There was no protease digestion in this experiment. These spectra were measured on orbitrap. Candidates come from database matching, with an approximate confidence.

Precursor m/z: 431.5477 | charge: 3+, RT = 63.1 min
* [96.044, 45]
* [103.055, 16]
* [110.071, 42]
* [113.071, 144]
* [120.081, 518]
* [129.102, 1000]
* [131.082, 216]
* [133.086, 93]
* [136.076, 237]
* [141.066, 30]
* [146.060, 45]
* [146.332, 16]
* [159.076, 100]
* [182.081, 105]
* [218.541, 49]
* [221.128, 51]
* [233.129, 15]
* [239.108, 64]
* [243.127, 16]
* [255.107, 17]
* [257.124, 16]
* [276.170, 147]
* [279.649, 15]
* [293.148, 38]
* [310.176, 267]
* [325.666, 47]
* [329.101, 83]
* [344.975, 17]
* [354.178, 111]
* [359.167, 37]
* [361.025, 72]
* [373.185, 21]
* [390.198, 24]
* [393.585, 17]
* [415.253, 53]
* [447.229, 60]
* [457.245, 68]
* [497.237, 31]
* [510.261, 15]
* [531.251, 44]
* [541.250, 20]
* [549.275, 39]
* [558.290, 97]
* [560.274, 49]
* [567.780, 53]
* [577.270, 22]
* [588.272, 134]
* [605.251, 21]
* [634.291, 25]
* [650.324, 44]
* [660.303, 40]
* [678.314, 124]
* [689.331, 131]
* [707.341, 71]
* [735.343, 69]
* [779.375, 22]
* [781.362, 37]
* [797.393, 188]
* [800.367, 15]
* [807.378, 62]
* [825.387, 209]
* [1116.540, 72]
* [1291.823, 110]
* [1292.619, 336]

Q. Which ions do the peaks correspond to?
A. 120.08 (imm(F)); 1292.62 (parent); 310.18 (y2); 136.08 (imm(Y)); 131.08 (a2); 588.27 (b6); 182.08 (y1); 159.08 (b2); 558.29 (y4); 1116.54 (y9-H2O); 707.34 (a7); 735.34 (b7); 457.25 (y3); 567.78 (y9^2+); 560.27 (a6); 531.25 (b5); 293.15 (y2-NH3); 359.17 (b7-H2O^2+); 141.07 (b2-H2O); 373.19 (int. TDR); 257.12 (b5-H2O^2+); 279.65 (y4^2+)

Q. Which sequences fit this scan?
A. GTDRTGFTFKY
How sure: 0.99

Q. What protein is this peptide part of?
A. DNA replication licensing factor MCM5 (MCM5, P33992), residues 45 to 55.